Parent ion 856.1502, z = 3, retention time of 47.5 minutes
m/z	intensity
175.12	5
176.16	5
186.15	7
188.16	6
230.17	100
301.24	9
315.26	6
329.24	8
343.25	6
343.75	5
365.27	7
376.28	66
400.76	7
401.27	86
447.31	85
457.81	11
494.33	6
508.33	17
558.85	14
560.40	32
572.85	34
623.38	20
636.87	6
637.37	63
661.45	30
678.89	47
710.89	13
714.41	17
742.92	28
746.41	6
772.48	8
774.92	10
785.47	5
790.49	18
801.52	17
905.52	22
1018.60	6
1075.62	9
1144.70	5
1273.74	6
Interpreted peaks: [(376.28, "y1"), (447.31, "y2"), (560.40, "y3"), (661.45, "y4"), (790.49, "y5"), (905.52, "y6"), (1018.60, "y7"), (1075.62, "y8"), (329.24, "b1"), (343.75, "b2++"), (801.52, "b3"), (401.27, "b3++"), (457.81, "b4++"), (508.33, "b5++"), (1144.70, "b6"), (572.85, "b6++"), (1273.74, "b7"), (637.37, "b7++"), (710.89, "b8++"), (746.41, "b9++"), (774.92, "b10++"), (772.48, "y5-H2O"), (301.24, "a1"), (230.17, "whole tag")]
Leading candidate: (+229.16)-VK(+229.16)N(+0.98)LTEEM(+15.99)AGLDETIAK(+229.16)
Assignment confidence: confident
Formula: C103[13C]12H195N22[15N]3O37S
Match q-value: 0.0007
Neutral mass: 2565.429 Da

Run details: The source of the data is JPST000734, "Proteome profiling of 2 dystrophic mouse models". Derived from Mus musculus. Recorded for this sample: strain: C57BL/6 background; material: tibialis anterior muscle; health: mixed: healthy and Duchenne muscular dystrophy models; time: 16 weeks of age; multiplexed genotypes: wild type, mdx, mdx52 (3 mice each); fraction: IEF fraction 29. Protein digestion was performed with trypsin. Spectra from Q Exactive, fragmentation method HCD.